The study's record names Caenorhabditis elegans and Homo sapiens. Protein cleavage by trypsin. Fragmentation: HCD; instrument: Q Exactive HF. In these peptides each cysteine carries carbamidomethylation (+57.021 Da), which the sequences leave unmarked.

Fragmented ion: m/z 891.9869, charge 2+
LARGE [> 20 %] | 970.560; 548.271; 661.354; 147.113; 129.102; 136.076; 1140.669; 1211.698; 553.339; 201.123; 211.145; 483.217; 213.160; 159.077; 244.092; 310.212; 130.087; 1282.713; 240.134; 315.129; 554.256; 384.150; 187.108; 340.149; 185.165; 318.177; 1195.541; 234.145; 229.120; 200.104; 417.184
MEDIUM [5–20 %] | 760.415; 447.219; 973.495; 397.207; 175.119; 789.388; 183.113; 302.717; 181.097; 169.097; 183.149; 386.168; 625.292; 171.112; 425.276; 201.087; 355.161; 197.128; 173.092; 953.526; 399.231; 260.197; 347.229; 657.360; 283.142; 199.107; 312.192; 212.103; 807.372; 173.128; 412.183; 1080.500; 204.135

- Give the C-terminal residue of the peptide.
  Lysine, written K.

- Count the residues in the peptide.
  Peptide length = 19 residues.

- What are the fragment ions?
  147.113 = y1 +K, 204.135 = y2 +G, 318.177 = y3 +N, 447.219 = y4 +E, 548.271 = y5 +T, 661.354 = y6 +L, 760.415 = y7 +V, 970.560 = y9 +PL, 1140.669 = y11 +GL, 1211.698 = y12 +A, 1282.713 = y13 +A, 159.077 = b2 +GT, 129.102 = y1-H2O, 130.087 = y1-NH3, 187.108 = y2-NH3, 953.526 = y9-NH3, 240.134 = b3-H2O, 355.161 = b4-H2O, 412.183 = b5-H2O, 483.217 = b6-H2O, 554.256 = b7-H2O, 625.292 = b8-H2O, 171.112 = internal-GL, 173.128 = internal-TV-CO, 183.113 = internal-TV-H2O, 183.149 = internal-LP-CO, 185.165 = internal-LV-CO, 200.104 = internal-GAA, 201.123 = internal-TV, 211.145 = internal-LP, 213.160 = internal-LV, 244.092 = internal-EN, 310.212 = internal-PLV, 315.129 = internal-DGAA

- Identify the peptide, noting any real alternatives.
  GTVDGAAAGLPLVLTENGK (prob. 0.99)

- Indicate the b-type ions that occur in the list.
  b2.

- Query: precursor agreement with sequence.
  Error +3.9 ppm vs. calculated m/z 891.9834.

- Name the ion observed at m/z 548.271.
  m/z 548.271: y5, the last 5 residues (TENGK), charge 1+.

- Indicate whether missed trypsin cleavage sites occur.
  Zero missed sites.